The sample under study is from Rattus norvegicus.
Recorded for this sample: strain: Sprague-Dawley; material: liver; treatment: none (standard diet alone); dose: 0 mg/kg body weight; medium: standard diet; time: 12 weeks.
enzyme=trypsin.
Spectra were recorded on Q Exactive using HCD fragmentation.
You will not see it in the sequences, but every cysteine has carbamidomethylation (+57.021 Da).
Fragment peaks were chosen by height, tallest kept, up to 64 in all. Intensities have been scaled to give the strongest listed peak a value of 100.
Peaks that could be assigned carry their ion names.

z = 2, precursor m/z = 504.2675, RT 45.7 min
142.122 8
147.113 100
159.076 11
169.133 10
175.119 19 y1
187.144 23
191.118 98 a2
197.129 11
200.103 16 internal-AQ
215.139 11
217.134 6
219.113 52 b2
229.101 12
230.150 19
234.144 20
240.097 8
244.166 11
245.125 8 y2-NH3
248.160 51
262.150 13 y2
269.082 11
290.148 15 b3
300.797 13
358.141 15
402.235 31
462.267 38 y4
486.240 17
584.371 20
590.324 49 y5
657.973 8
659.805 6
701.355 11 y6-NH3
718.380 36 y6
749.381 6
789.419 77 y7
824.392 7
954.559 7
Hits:
1. AFAQQSLSR (prob. 0.99)
Formula: C43H70N14O14; Monoisotopic mass: 1006.5196 Da; Explained intensity: 49%; Cleavages seen: 6 of 8; Precursor neutral mass: 1006.520 Da